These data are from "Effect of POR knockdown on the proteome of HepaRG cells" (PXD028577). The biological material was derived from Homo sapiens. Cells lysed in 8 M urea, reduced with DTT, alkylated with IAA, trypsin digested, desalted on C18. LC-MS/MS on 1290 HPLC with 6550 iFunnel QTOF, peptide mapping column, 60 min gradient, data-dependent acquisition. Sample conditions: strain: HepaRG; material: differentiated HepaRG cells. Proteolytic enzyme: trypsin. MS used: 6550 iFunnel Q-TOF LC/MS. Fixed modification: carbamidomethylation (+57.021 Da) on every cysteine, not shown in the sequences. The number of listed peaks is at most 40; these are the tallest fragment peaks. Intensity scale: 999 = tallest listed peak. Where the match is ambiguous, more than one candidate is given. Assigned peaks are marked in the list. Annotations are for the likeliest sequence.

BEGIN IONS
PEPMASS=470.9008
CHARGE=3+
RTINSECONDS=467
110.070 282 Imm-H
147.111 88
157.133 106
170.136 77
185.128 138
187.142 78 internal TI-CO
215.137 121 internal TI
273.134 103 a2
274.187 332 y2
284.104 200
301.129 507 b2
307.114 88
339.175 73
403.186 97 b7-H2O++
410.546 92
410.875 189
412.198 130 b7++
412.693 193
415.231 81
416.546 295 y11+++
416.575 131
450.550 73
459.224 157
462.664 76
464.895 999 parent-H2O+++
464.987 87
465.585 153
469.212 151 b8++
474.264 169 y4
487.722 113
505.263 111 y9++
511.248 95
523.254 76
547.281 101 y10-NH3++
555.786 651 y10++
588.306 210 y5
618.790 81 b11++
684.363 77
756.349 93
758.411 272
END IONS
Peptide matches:
1. YHTINGHNAEVR (99%)
PTMs: none
Formula: C60H91N21O19
Calculated mass: 1409.6800 Da
Explained intensity: 62%
Cleavages seen: 7 of 11
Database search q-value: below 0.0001
Protein match: Heterogeneous nuclear ribonucleoproteins A2/B1 (HNRNPA2B1, P22626)
Organism: Homo sapiens
Precursor neutral mass: 1409.681 Da